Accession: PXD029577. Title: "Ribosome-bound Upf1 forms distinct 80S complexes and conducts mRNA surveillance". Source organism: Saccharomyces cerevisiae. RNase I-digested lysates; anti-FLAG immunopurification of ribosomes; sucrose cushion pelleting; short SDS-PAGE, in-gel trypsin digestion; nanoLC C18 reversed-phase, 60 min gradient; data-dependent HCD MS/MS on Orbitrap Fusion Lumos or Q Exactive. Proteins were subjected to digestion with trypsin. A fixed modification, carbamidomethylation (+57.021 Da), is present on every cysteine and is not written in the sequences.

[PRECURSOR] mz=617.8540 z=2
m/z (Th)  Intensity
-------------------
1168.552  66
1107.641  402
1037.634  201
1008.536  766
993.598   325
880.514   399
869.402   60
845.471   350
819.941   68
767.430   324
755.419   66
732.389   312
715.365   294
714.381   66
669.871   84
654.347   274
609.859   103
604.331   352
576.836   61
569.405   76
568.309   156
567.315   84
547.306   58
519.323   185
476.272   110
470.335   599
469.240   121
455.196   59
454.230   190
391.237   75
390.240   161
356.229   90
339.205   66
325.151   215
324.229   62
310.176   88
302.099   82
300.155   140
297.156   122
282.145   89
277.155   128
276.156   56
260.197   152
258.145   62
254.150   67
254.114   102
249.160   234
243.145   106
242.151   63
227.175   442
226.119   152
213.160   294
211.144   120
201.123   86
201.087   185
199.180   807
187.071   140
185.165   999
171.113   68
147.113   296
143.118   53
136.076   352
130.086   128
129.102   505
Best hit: LIYLQGASLEK (99%)
Molecular formula: C57H95N13O17; Error: -2.8 ppm; Explained intensity: 39%; Cleavages seen: 8 of 10; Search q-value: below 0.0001; From protein: tRNA wybutosine-synthesizing protein 2 (TRM12, Q04235); Location: 378-388; Species: Saccharomyces cerevisiae
Labelled peaks: y1 at 147.113 | y2 at 276.156 | y4 at 476.272 | y5 at 547.306 | y6 at 604.331 | y7 at 732.389 | y8 at 845.471 | y9 at 1008.536 | b2 at 227.175 | b3 at 390.240 | y1-H2O at 129.102 | y1-NH3 at 130.086 | y2-H2O at 258.145 | y7-H2O at 714.381 | y7-NH3 at 715.365 | a2 at 199.180 | imm(Y) at 136.076
Probably co-isolated: KNILLSIGSYK [z=2] - b2 at 243.145 | y2 at 310.176 | b3 at 356.229 | y4 at 454.230 | y5 at 567.315 | y6 at 654.347 | y7 at 767.430 | y8 at 880.514 | y9 at 993.598 | y10 at 1107.641